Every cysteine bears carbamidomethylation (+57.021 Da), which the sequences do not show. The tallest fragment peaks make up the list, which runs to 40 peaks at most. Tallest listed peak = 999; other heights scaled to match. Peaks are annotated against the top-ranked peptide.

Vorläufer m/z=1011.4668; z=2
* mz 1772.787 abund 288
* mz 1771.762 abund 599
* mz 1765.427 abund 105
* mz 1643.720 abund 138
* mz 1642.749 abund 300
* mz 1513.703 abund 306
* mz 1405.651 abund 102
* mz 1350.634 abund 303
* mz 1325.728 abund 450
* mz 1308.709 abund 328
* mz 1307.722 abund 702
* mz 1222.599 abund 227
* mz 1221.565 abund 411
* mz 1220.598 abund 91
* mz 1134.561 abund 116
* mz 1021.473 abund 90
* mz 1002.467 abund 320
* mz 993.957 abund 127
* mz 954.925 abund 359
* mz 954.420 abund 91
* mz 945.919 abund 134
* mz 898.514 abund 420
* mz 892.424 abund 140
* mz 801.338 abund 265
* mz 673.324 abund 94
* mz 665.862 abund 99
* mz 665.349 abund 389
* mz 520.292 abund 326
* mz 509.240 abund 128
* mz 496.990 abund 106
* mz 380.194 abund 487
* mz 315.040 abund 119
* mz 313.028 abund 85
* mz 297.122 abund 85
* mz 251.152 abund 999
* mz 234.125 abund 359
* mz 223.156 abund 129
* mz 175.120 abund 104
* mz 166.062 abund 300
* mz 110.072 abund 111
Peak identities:
  175.12 y1
  520.29 y4
  892.42 y7
  1021.47 y8
  1134.56 y9
  1221.57 y10
  1350.63 y11
  1513.70 y12
  1642.75 y13
  1771.76 y14
  954.93 y15++
  251.15 b2
  380.19 b3
  509.24 b4
  801.34 b6
  945.92 y15-H2O++
  223.16 a2
  1002.47 precursor-H2O++
  110.07 Imm-H
Rank 1: LHEEYESLEQEN[Deamidated]TMLR
Reliability: favoured, 65%
Other candidates: LHEEYESLEQ[Deamidated]ENTMLR, outside chance, 30%
The peaks do not settle the modification site.
Taxon: Homo sapiens; Observed mass: 2020.919 Da

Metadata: The sample was sourced from Homo sapiens. Protease for the digest: trypsin. Method used for fragmentation: HCD.